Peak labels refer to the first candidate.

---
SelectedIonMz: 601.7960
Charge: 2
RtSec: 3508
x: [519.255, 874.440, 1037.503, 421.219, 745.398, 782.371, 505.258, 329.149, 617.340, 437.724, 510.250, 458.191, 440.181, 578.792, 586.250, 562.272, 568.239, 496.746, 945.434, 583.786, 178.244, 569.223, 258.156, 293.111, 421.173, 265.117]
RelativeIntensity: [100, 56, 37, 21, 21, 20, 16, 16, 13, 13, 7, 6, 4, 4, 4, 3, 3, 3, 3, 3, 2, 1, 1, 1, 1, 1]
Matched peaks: y2 (329.149), y3 (458.191), y4 (586.250), y6 (782.371), y7 (945.434), b2 (258.156), b3 (421.219), b5 (617.340), b6 (745.398), b7 (874.440), b7(2+) (437.724), b8 (1037.503), b8(2+) (519.255), y3-18 (440.181), y4-18 (568.239), y4-17 (569.223), b8-18(2+) (510.250), TY internal (265.117), EY internal (293.111), QEY internal (421.173)
Interpretation: RTYPVQEYF
Match confidence: 99%
Other candidates: none found
Mods: none
Elemental formula: C57H79N13O16
Theoretical neutral mass: 1201.5768 Da
Mass error: +0.6 ppm
Backbone bonds with an ion: 6 of 8
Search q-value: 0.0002
Taxon: Homo sapiens
Measured neutral mass: 1201.577 Da
Order not fixed by the main ion series: R1-T2, P4-V5

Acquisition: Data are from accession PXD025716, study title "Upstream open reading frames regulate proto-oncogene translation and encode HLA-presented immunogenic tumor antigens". Sample from Homo sapiens. Digestion enzyme: none used. Tandem mass spectra were obtained by CID.